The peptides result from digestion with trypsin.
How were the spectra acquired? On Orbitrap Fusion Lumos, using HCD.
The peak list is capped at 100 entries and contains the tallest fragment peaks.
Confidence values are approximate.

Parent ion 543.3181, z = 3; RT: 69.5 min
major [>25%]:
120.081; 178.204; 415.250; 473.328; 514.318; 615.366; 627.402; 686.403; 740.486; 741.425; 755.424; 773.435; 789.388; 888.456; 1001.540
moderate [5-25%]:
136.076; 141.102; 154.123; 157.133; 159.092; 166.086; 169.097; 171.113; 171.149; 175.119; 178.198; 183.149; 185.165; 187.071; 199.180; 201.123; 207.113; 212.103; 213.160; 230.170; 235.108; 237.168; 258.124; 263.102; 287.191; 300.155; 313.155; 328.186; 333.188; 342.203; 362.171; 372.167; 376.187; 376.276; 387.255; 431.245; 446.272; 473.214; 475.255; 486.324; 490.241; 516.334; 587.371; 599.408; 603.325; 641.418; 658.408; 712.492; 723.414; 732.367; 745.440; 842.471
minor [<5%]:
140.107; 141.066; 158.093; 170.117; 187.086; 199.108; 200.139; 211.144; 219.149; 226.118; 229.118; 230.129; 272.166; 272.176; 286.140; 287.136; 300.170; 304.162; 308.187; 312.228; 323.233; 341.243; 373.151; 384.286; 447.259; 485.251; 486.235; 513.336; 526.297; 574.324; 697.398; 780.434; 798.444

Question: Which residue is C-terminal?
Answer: Arginine, i.e. R.

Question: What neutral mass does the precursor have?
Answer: Take the m/z, subtract 1.00728, multiply what remains by 3, and you get 1626.932 Da.

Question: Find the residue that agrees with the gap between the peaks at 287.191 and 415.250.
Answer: The gap equals 128.059 and corresponds to glutamine (Q), which has a residue mass of 128.059.

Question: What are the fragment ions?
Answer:
627.402  b4
514.318  b3
789.388  y6
415.250  b2
740.486  b5
888.456  y7
1001.540  y8
486.324  a3
175.119  y1
603.325  y4
159.092  immonium W
599.408  a4
490.241  y3
230.170  intact tag
732.367  y5
387.255  a2
712.492  a5
287.191  b1
300.155  internal GEL
473.214  y3-17
304.162  y2
286.140  internal VGE
287.136  y2-17
486.235  internal GELW
158.093  y1-17

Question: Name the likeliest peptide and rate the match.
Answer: {"[+229.1629]-GQVLLVGELWER": 0.99}

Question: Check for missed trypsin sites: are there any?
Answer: No.

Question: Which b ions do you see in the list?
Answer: b1, b2, b3, b4 and b5.

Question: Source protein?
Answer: Uncharacterized protein C2orf72 homolog (Q9CYS6), residues 31 to 42; it is shared, with other genes numbering 1.

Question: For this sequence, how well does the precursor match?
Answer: theoretical_mz=543.3172; error=+1.7 ppm.